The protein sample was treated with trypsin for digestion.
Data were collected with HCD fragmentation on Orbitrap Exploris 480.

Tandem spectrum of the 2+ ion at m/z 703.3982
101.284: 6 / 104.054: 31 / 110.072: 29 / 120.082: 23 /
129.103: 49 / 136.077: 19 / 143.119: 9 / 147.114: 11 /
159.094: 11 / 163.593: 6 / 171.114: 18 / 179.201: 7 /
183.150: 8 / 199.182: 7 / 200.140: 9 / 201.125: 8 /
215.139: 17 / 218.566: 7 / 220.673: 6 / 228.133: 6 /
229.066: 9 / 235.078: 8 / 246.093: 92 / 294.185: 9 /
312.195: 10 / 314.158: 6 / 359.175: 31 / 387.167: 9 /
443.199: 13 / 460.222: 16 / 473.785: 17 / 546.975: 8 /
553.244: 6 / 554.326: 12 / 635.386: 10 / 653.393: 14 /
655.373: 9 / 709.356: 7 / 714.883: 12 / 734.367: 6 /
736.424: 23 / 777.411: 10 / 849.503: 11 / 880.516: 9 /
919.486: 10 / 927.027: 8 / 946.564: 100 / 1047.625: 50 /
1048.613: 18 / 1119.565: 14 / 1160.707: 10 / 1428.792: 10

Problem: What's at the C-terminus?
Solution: Lysine, i.e. K.

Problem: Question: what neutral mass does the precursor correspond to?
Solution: Multiplying (m/z − 1.00728) by 2 gives a neutral mass of 1404.782 Da.

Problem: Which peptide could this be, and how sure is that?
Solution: MNITPITLEVFK (prob. 0.99)

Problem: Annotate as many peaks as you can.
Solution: imm M = 104.05; imm F = 120.08; y1-H2O = 129.10; y1 = 147.11; internal NI-CO = 200.14; internal IT = 215.14; internal NI = 228.13; b2-NH3 = 229.07; b2 = 246.09; y2 = 294.19; internal ITP = 312.20; b3 = 359.18; b4-NH3 = 443.20; b4 = 460.22; y8^2 = 473.79; internal PITLE = 554.33; y5 = 635.39; internal PITLEV = 653.39; y6 = 736.42; y7 = 849.50; y8 = 946.56; y9 = 1047.63; y10 = 1160.71

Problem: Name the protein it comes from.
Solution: 5-oxoprolinase (C3Y92_12935, A0A4V0YR01, Solidesulfovibrio carbinolicus), residues 1 to 12.

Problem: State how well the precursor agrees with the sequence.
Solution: Theory gives m/z 703.3916; the error is then +9.4 ppm.

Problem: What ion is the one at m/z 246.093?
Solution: The m/z 246.093 peak is b2, meaning the first 2 residues (MN), charge 1+.

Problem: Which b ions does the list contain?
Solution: b2, b3 and b4.